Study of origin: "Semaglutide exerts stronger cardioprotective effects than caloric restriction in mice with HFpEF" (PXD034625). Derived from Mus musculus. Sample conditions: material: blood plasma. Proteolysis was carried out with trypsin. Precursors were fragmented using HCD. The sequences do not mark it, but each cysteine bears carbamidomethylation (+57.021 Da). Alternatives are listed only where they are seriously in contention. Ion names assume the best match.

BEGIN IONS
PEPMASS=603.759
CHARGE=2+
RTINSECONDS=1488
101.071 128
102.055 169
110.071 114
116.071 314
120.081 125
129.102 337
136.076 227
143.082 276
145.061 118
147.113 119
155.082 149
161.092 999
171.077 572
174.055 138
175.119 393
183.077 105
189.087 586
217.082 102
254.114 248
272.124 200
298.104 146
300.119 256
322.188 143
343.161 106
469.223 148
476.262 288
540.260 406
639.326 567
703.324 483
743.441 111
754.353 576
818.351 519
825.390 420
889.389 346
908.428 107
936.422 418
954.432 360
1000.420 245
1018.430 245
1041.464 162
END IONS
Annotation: 175.119 -> y1, 322.188 -> y2, 469.223 -> y3, 540.260 -> y4, 703.324 -> y5, 818.351 -> y6, 889.389 -> y7, 1018.430 -> y8, 189.087 -> b2, 476.262 -> y4-CH4SO, 639.326 -> y5-CH4SO, 754.353 -> y6-CH4SO, 825.390 -> y7-CH4SO, 954.432 -> y8-CH4SO, 1000.420 -> y8-H2O, 1041.464 -> y9-CH4SO, 171.077 -> b2-H2O, 300.119 -> b3-H2O, 161.092 -> a2, 217.082 -> internal-ST[+27.9949], 120.081 -> F immonium, 136.076 -> Y immonium
Plausible peptides:
- TST[+27.9949]ADYAM[+15.9949]FR, strong, 90%
Modifications: formylation on T3 and oxidation on M8; Molecular formula: C51H75N13O19S; Monoisotopic mass: 1205.5023 Da; Explained intensity: 71%; Bond coverage: 8 of 9; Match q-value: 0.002; Protein match: Fibrinogen gamma chain (Fgg, Q8VCM7); Location: 282-291; Measured neutral mass: 1205.503 Da